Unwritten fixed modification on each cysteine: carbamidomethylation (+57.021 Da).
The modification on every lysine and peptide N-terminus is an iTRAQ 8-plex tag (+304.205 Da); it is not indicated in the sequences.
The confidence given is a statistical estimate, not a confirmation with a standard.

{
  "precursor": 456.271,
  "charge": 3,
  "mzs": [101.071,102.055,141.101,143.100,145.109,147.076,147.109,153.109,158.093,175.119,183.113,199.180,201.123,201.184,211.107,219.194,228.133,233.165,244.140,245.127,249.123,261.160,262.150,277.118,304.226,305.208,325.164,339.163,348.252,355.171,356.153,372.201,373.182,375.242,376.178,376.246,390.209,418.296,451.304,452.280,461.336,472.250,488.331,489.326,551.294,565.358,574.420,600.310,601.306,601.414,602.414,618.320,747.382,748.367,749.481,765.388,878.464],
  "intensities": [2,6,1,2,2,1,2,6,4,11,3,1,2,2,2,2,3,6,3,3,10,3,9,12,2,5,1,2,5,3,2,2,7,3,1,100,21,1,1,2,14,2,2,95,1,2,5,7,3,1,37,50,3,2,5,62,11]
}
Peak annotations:
| m/z | ion |
|---|---|
| 175.119 | y1 +R |
| 262.150 | y2 +S |
| 390.209 | y3 +Q |
| 618.320 | y5 +EV |
| 765.388 | y6 +F |
| 878.464 | y7 +L |
| 376.246 | b1 +A |
| 489.326 | b2 +I |
| 602.414 | b3 +L |
| 749.481 | b4 +F |
| 158.093 | y1-NH3 |
| 244.140 | y2-H2O |
| 245.127 | y2-NH3 |
| 372.201 | y3-H2O |
| 373.182 | y3-NH3 |
| 472.250 | y4-NH3 |
| 600.310 | y5-H2O |
| 601.306 | y5-NH3 |
| 747.382 | y6-H2O |
| 748.367 | y6-NH3 |
| 348.252 | a1 |
| 461.336 | a2 |
| 574.420 | a3 |
| 228.133 | VQ internal |
| 233.165 | LF-CO internal |
| 249.123 | FE-CO internal |
| 261.160 | LF internal |
| 277.118 | FE internal |
| 101.071 | Q immonium |
| 102.055 | E immonium |
Best hit: AILFEVQSR (0.99)
Modifications: only the fixed ones | Theoretical neutral mass: 1365.7923 Da | Explained intensity: 90% | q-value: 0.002 | Protein: Coatomer subunit alpha (PHATRDRAFT_21929, B7G4Z7) | Organism: Phaeodactylum tricornutum | Observed mass: 1365.791 Da | Order not fixed by the main ion series: E5-V6

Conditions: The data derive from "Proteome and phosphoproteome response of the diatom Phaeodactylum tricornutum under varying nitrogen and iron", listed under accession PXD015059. The analysed material came from Phaeodactylum tricornutum. Conditions of this sample: material: cells. Proteins were digested with trypsin. The instrument was LTQ Orbitrap Velos.